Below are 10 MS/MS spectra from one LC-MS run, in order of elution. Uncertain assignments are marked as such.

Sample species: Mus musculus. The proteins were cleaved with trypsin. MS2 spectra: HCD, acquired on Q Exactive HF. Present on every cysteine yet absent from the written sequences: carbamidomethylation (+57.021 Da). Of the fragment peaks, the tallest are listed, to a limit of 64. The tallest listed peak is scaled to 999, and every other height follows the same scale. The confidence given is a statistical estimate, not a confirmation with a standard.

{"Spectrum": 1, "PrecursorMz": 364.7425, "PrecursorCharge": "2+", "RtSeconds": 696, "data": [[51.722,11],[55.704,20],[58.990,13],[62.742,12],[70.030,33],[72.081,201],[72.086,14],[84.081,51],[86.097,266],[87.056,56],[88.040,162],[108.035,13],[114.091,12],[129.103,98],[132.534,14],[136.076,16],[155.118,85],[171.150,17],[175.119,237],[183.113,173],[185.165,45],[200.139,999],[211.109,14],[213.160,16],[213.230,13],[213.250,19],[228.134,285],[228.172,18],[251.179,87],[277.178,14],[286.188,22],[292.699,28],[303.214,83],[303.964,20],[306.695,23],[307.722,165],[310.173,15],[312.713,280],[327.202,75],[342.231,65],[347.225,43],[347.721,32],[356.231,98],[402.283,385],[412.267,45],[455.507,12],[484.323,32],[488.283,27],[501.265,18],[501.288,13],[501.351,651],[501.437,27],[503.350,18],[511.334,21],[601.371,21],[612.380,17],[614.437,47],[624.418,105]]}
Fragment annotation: no assignments
Proposed peptides: unknown

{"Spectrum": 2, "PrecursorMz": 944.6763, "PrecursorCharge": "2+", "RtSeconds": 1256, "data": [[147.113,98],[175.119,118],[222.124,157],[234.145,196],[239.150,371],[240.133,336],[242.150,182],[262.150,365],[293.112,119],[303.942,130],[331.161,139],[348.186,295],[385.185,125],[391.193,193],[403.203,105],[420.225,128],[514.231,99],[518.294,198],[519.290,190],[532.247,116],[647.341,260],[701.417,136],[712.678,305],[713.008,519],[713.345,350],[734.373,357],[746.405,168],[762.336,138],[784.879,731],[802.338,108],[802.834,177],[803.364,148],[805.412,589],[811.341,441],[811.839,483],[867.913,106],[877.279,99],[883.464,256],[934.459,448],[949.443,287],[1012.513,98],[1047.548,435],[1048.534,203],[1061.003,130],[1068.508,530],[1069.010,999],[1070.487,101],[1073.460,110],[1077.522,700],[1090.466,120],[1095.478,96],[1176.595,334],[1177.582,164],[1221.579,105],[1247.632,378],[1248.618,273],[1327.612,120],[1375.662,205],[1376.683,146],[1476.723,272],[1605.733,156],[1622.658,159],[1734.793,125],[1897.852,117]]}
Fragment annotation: no assignments
Proposed peptides: none found

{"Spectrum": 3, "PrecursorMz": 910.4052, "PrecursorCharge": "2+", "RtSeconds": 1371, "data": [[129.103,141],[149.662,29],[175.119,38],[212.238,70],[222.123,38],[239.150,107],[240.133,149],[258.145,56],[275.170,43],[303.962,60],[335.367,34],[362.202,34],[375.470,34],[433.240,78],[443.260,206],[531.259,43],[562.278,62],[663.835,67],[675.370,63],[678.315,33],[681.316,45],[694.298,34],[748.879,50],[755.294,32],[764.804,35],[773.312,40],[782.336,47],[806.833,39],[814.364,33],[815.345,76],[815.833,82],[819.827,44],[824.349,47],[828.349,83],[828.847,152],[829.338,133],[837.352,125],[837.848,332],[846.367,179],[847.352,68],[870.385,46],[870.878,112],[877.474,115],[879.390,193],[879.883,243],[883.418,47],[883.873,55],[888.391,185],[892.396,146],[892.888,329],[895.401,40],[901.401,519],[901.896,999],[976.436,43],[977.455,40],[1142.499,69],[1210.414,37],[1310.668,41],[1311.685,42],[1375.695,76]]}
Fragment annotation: no assignments
Proposed peptides: no reliable match

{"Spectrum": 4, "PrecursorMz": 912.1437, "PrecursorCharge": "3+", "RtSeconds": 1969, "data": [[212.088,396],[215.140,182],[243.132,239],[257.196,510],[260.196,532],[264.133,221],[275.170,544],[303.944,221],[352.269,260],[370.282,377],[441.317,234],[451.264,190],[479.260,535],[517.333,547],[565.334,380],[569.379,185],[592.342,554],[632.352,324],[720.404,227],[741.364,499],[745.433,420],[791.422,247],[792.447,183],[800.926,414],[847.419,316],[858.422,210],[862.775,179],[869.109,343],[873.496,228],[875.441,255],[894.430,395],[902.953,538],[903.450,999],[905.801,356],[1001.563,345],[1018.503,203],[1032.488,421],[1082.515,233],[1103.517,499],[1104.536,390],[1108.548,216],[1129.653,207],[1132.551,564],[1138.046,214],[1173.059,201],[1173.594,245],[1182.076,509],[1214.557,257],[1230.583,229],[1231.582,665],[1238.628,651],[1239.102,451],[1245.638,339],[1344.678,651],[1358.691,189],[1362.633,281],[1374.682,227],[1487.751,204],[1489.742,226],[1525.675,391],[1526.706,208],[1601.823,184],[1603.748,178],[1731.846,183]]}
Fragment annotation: no assignments
Proposed peptides: unidentified
A peptide near this m/z would explain some peaks: EIVHIQAGQCGNQIGAK [z=2] - b2 243.13, y3 275.17, b4 479.26, b5 592.34, b6 720.40, y10 1032.49, y12 1231.58

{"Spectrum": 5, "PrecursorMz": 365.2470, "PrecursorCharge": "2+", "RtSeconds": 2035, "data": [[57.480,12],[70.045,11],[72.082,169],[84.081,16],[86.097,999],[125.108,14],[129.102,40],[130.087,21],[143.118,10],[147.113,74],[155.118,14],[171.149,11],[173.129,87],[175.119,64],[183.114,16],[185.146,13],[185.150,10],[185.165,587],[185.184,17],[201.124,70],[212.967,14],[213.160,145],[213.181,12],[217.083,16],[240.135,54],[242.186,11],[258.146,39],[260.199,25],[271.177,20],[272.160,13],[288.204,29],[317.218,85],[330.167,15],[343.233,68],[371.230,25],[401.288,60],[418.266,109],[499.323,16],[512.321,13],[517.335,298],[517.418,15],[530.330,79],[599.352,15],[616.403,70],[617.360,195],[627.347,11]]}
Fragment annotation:
147.11	y1 +K
260.20	y2 +L
317.22	y3 +G
418.27	y4 +T
517.34	y5 +V
616.40	y6 +V
213.16	b2 +LV
129.10	y1-18
130.09	y1-17
242.19	y2-18
201.12	y4-17^2
499.32	y5-18
185.17	a2
240.14	VTG-18 internal
258.15	VTG internal
272.16	TGL internal
371.23	VTGL internal
72.08	imm. V
84.08	imm. K-17
86.10	imm. L/I
Proposed peptides:
- LVVTGLK (fairly confident)

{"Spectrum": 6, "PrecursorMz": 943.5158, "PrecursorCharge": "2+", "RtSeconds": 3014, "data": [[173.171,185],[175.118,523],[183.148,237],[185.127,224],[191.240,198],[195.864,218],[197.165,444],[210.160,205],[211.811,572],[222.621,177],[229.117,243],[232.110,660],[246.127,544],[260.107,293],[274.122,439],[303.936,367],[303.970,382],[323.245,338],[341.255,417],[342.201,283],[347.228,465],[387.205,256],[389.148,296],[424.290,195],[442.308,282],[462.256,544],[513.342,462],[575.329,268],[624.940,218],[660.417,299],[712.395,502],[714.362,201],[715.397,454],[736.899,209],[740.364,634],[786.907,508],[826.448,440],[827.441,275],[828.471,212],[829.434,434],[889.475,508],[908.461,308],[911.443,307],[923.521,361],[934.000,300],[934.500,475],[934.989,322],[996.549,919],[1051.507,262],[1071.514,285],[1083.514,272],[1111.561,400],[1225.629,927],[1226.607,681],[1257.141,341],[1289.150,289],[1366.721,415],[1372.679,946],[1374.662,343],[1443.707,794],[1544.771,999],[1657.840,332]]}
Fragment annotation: no assignments
Proposed peptides: no confident match

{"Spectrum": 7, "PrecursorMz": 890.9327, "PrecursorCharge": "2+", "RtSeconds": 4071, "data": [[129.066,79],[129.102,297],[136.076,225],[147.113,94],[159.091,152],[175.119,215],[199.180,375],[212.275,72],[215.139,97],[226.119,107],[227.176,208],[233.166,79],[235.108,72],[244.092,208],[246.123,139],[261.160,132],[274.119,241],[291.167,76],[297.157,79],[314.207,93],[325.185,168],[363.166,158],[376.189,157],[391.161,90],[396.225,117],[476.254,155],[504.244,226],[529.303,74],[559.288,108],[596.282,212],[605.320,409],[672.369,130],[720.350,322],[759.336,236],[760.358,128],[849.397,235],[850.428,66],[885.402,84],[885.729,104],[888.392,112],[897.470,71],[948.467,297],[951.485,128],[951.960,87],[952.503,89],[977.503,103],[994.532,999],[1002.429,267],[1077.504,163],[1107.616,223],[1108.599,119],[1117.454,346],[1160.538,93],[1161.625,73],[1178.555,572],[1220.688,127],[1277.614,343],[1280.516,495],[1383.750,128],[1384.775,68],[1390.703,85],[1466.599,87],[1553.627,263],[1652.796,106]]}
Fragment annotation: no assignments
Proposed peptides: unidentified

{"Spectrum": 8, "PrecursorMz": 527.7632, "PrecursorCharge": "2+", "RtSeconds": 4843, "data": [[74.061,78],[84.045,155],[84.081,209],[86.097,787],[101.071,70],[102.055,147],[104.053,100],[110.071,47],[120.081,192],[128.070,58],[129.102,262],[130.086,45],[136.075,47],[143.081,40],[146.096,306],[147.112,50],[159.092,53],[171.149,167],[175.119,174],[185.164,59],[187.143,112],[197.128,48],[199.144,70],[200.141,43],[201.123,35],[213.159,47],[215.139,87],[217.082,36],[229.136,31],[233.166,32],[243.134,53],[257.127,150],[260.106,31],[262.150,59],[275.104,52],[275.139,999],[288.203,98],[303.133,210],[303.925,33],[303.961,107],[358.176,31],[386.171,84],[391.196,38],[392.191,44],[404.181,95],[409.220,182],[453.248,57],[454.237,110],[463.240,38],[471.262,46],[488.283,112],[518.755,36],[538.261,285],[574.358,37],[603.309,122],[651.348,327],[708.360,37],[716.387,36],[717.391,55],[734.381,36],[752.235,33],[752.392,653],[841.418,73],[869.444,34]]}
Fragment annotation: no assignments
Proposed peptides: unidentified

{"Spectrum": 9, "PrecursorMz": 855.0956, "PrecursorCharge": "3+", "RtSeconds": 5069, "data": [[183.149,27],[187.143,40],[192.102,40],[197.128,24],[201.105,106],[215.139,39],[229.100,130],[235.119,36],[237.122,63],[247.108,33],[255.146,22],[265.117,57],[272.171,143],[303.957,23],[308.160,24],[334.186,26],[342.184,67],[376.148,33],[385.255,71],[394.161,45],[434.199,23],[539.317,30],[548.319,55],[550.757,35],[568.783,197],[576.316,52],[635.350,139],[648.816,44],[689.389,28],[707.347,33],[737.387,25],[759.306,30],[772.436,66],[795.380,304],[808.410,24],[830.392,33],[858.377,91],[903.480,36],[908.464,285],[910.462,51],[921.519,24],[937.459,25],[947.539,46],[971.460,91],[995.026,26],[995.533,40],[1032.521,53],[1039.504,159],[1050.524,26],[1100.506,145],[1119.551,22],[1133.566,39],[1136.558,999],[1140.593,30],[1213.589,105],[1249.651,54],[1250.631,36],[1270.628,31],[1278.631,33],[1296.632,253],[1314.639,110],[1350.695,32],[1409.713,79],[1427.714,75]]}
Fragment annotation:
272.17	y2 +PR
385.26	y3 +L
548.32	y4 +Y
635.35	y5 +S
795.38	y6 +C
908.46	y7 +L
1039.50	y8 +M
1136.56	y9 +P
568.78	y9^2
1249.65	y10 +L
1350.70	y11 +T
265.12	b2 +YT
394.16	b3 +E
759.31	b6 +MPH
858.38	b7 +V
971.46	b8 +I
1100.51	b9 +E
550.76	b9^2
1213.59	b10 +I
1314.64	b11 +T
1427.71	b12 +L
255.15	y2-17
247.11	b2-18
376.15	b3-18
1296.63	b11-18
648.82	b11-18^2
1409.71	b12-18
237.12	a2
187.14	IT-28 internal
197.13	IT-18 internal
201.11	MP-28 internal
215.14	IT internal
229.10	MP internal
235.12	PH internal
334.19	PHV internal
342.18	LPM internal
576.32	PHVIE internal
Proposed peptides:
- YTEMPHVIEITLPMLCSYLPR (confident)

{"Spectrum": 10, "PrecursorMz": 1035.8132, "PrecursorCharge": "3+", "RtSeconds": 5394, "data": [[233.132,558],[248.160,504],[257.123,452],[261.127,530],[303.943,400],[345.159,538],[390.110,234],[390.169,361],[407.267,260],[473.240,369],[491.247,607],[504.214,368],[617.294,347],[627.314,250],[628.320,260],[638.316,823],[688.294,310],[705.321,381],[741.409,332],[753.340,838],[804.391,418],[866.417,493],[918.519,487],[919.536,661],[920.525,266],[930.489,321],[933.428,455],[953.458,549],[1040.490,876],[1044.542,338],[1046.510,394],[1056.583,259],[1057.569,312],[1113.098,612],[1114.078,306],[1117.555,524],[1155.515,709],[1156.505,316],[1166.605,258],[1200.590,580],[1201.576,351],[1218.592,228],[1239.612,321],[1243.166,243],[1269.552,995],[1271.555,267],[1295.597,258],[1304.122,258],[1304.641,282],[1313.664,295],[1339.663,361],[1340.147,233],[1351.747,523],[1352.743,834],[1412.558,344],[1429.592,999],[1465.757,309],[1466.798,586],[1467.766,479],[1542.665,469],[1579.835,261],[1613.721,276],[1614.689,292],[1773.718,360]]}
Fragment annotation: no assignments
Proposed peptides: unknown
A peptide near this m/z would explain some peaks: AGQYDGLVELATICALCNDSSLDFNETK [z=3] - y2 248.16, b3 257.12, y4 491.25, y5 638.32, b7 705.32, y6 753.34, b8 804.39, b9 933.43, y8 953.46, y9 1040.49, b10 1046.51, b11 1117.56, y10 1155.52, b12 1218.59, y11 1269.55, y12 1429.59, y13 1542.67, y14 1613.72